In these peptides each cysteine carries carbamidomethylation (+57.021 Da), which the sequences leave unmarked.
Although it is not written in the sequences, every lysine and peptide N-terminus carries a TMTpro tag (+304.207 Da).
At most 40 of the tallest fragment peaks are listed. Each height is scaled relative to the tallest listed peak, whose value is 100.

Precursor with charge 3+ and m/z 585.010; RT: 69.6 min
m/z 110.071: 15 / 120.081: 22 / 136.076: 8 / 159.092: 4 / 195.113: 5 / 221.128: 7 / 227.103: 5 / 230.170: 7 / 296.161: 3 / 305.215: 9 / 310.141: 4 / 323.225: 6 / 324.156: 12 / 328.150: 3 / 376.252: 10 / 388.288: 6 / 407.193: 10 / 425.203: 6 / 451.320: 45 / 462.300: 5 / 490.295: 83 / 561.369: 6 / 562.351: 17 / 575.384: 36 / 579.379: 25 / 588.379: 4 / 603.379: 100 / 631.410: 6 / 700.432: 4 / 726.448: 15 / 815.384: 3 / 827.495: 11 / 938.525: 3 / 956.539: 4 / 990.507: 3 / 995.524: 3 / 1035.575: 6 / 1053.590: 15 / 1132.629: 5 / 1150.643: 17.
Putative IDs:
1. ANIPPETFQK [near certain, 99%]
PTMs: only the fixed ones
Share of listed intensity explained: 85%
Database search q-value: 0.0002
Order not shown by the fragments: none
Fragment ions: y(1) +K = 451.320; y(2) +Q = 579.379; y(3) +F = 726.448; y(4) +T = 827.495; y(5) +E = 956.539; y(6) +P = 1053.590; y(7) +P = 1150.643; b(1) +A = 376.252; b(2) +N = 490.295; b(3) +I = 603.379; b(4) +P = 700.432; y(2)-H2O = 561.369; y(2)-NH3 = 562.351; y(5)-H2O = 938.525; y(6)-H2O = 1035.575; y(7)-H2O = 1132.629; a(2) = 462.300; a(3) = 575.384; int PP = 195.113; int PE = 227.103; int PET-H2O = 310.141; int PPE = 324.156; int PET = 328.150; int PPET = 425.203; imm F = 120.081; tag ion = 305.215

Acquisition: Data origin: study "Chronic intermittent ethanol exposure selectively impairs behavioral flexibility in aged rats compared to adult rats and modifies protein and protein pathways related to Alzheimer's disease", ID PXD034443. Sample origin: Rattus norvegicus. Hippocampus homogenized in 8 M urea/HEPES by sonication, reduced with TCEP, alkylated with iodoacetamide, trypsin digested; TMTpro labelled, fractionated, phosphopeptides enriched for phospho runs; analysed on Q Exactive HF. Experimental condition: material: hippocampus; time: young adult (8 weeks old at start); tmt mix: ethanol gavage and water gavage rats; fraction: 5. Proteolytic enzyme: trypsin. The instrument was Q Exactive HF.